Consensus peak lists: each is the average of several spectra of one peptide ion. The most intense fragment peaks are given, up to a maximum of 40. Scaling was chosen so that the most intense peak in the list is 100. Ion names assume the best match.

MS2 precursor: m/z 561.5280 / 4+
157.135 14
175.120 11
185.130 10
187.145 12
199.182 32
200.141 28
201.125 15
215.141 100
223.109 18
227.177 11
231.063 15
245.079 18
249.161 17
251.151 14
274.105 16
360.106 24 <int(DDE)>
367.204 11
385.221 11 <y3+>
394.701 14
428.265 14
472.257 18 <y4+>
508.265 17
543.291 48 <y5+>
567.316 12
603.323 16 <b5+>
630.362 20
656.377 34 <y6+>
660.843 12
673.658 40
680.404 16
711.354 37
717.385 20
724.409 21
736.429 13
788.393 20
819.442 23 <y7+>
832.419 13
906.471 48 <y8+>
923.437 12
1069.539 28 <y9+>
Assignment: MKTIEVDDELYSYIASHTK
Assignment confidence: 0.90
Other possibilities: none close
Modified residues: none
Calculated monoisotopic mass: 2242.0828 Da
Protein: Negative modulator of initiation of replication (seqA, P0AFY8)
Residues the ladder does not order: M1-E5, V6-L10, H17-K19

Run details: Species sampled: Escherichia coli. Fragmentation by HCD.